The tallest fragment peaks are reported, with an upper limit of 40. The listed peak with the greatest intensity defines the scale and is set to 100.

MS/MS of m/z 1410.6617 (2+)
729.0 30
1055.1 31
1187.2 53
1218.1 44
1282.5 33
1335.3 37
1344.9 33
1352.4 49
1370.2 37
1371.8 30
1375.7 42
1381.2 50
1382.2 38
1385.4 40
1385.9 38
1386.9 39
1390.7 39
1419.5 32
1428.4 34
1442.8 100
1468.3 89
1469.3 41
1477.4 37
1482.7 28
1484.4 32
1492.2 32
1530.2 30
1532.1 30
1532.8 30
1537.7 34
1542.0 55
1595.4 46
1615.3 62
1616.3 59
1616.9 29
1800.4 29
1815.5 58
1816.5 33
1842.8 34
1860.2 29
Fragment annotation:
* 1055.1 = y8
* 1218.1 = y9
* 1381.2 = y10
* 1468.3 = y11
* 1615.3 = y12
* 1815.5 = y14
* 729.0 = b5
* 1352.4 = b10
* 1187.2 = b9-H2O
* 1382.2 = y10 iso1
* 1469.3 = y11 iso1
* 1616.3 = y12 iso1
* 1816.5 = y14 iso1
Best match: [+229.1629]-EPAAMFESLFSYYNQYC[+57.0215]PAFR
Reliability: very likely, 90%
Calculated mass: 2819.2926 Da
Error: +5.7 ppm
From protein: Galactose-3-O-sulfotransferase 3 (GAL3ST3, Q96A11)
Protein positions: 153-173
Species: Homo sapiens
Precursor neutral mass: 2819.309 Da
Order taken from the database: E1-M5, F6-E7, S8-L9, N14-R21

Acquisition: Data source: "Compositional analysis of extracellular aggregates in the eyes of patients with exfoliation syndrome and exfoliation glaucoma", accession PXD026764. organism=Homo sapiens. Lens capsule and aqueous humor from cataract surgery patients with exfoliation syndrome or exfoliation glaucoma were compared with cataract controls using TMT proteomics. The aim was to define the composition of exfoliation material and find biomarkers. Sample conditions: material: lens capsule; fraction: 40% acetonitrile elution step. Proteolytic enzyme: trypsin. MS instrument: Orbitrap Fusion | fragmentation: CID. Fragment masses are of low resolution, good to about 0.5 m/z.